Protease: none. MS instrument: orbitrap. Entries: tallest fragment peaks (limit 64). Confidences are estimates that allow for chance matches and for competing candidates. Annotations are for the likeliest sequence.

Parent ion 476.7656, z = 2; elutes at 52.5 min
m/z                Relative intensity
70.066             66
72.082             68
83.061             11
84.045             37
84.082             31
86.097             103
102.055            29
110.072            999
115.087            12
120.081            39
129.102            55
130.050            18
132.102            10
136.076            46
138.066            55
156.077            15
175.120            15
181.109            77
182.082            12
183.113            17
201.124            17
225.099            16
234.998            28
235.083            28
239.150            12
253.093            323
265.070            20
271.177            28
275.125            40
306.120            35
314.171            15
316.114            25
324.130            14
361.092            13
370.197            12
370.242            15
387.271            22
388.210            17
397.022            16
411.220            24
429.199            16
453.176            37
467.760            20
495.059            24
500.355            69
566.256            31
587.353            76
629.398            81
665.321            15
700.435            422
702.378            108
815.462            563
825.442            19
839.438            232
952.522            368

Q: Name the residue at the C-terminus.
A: L/I (leucine or isoleucine).

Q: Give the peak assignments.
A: 132.102 y1 +L, 387.271 y3 +VR, 500.355 y4 +I, 629.398 y5 +E, 700.435 y6 +A, 815.462 y7 +D, 253.093 b2 +HD, 324.130 b3 +A, 453.176 b4 +E, 566.256 b5 +I, 665.321 b6 +V, 411.220 b7^2 +R, 271.177 y2-17, 370.242 y3-17, 235.083 b2-18, 306.120 b3-18, 225.099 a2, 467.760 prec-18^2, 952.522 prec, 314.171 AEI internal, 316.114 DAE internal, 429.199 DAEI internal, 72.082 imm(V), 84.045 imm(E-18), 86.097 imm(L/I), 102.055 imm(E), 110.072 imm(H)

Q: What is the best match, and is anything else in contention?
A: HDAEIVRL
How sure: high, 99%
Runners-up: n/a

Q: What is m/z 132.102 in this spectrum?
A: Identity of m/z 132.102: y1 - the last residue (L), charge 1+.